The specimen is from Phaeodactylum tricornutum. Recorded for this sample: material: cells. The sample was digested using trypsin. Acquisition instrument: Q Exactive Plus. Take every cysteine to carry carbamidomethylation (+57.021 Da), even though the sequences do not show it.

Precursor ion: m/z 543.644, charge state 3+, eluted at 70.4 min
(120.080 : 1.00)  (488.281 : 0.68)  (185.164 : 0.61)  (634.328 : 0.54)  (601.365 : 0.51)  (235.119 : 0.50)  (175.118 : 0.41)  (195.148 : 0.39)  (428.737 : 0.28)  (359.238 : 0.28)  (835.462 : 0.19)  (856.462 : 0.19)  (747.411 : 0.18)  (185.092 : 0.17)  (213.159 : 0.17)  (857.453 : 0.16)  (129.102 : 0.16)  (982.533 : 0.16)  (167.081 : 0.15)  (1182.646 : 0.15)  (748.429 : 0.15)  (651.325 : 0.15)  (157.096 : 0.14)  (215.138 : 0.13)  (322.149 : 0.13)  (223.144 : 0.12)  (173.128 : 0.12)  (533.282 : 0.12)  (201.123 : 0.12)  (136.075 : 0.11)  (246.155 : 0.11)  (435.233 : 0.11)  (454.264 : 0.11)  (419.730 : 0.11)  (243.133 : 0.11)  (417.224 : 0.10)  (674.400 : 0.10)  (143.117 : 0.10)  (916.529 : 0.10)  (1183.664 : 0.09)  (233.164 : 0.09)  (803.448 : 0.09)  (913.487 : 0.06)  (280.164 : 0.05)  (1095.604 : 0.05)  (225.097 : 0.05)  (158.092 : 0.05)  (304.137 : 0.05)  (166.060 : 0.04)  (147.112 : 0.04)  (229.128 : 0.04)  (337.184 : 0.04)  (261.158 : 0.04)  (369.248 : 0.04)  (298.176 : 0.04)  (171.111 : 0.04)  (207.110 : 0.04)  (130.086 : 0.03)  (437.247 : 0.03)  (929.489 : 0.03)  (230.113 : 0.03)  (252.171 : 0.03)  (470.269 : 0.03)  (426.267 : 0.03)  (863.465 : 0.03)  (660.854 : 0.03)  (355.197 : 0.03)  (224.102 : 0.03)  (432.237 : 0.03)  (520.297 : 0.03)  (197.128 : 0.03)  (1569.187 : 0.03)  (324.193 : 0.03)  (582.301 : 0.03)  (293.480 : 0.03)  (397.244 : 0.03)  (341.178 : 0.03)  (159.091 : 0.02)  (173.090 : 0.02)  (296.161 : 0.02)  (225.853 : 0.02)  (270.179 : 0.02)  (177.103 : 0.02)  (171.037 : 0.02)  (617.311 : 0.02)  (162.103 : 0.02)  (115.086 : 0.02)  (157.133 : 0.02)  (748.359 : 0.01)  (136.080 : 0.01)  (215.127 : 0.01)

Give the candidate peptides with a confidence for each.
* LVPHSIFSFLEIAR | firm

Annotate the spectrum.
175.12 y1
246.16 y2
359.24 y3
488.28 y4
601.37 y5
748.43 y6
835.46 y7
982.53 y8
1095.60 y9
1182.65 y10
213.16 b2
324.19 b6^2+
158.09 y1-NH3
229.13 y2-NH3
470.27 y4-H2O
195.15 b2-H2O
863.47 b8-H2O
432.24 b8-H2O^2+
185.16 a2
173.13 int SI-CO
197.13 int VP
201.12 int SI
215.14 int LE-CO
225.10 int HS
233.16 int IF-CO
235.12 int PH
243.13 int LE
261.16 int IF
304.14 int PHS-H2O
322.15 int PHS
435.23 int PHSI
582.30 int PHSIF
120.08 imm. F

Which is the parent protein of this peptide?
PPIase cyclophilin-type domain-containing protein (PTTT1_LOCUS42524, A0A8J9SEL2), residues 152 to 165.

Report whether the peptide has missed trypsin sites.
No missed cleavages.

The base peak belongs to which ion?
m/z 120.080 represents imm. F, namely the immonium ion of phenylalanine.

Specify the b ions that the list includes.
b2 and b6.